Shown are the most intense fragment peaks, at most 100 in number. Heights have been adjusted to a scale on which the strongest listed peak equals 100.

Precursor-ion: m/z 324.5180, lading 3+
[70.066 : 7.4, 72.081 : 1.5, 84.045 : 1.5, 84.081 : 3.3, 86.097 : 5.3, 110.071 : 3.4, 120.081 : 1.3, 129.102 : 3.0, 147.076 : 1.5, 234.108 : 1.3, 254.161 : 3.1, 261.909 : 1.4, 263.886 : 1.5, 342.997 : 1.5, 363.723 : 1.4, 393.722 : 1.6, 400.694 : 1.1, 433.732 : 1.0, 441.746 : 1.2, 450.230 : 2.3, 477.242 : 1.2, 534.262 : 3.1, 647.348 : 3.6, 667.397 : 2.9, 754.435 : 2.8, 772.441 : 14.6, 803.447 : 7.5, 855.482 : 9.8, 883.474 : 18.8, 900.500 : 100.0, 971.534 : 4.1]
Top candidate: APRLGSRSQ
Match probability: 0.99
Also possible: none
Mods: none
Chemical formula: C39H70N16O13
Theoretical neutral mass: 970.5308 Da
Precursor mass error: +1.4 ppm
Share of listed intensity explained: 76%
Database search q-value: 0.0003
Measured neutral mass: 970.532 Da
Order not fixed by the main ion series: S6-R7
Fragment matches: 147.076 (y1); 234.108 (y2); 477.242 (y4); 534.262 (y5); 647.348 (y6); 803.447 (y7); 900.500 (y8); 883.474 (y8-NH3); 441.746 (y8-H2O^2); 971.534 (precursor); 254.161 (internal PR); 667.397 (internal PRLGSR); 70.066 (P immonium); 84.045 (Q-NH3 immonium); 86.097 (L/I immonium)

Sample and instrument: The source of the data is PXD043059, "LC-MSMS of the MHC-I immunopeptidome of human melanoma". Biological source: Homo sapiens. Conditions of this sample: extract: MHC class I immunoprecipitated peptides. Proteolytic digestion was not part of the sample preparation. Recorded on orbitrap.